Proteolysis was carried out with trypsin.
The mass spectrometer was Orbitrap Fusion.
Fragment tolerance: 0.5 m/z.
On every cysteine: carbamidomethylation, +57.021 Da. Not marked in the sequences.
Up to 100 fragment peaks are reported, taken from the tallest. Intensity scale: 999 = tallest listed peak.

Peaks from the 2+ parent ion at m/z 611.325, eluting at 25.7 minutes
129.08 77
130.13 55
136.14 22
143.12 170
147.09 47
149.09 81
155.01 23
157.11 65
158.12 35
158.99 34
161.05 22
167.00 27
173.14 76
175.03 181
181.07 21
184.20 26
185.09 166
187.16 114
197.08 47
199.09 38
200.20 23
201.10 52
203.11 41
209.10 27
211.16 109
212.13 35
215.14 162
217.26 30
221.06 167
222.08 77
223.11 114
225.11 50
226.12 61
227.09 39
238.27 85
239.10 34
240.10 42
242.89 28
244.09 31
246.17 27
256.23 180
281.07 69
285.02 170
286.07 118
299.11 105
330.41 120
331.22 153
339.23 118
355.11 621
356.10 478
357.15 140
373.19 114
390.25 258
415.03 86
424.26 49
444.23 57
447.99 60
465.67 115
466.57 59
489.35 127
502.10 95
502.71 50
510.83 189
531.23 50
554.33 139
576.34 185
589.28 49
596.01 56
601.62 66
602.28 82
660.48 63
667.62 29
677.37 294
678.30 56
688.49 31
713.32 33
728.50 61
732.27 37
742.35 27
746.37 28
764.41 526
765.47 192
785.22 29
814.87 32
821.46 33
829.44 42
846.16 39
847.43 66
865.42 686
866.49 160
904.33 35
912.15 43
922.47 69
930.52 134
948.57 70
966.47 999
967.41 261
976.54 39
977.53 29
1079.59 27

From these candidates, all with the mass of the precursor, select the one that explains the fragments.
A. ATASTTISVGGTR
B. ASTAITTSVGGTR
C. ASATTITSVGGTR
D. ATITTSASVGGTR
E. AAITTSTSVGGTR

Answer: E
Matched b and y ions by option: 7 for A, 9 for B, 8 for C, 6 for D and 13 for E.

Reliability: very strong, 99%
Peak labels:
175.03 → y1
390.25 → y4
489.35 → y5
576.34 → y6
677.37 → y7
764.41 → y8
865.42 → y9
966.47 → y10
1079.59 → y11
143.12 → b2
256.23 → b3
157.11 → y1-H2O
373.19 → y4-NH3
746.37 → y8-H2O
847.43 → y9-H2O
948.57 → y10-H2O
238.27 → b3-H2O
339.23 → b4-H2O
602.28 → parent-H2O²⁺
678.30 → y7 iso1
765.47 → y8 iso1
866.49 → y9 iso1
967.41 → y10 iso1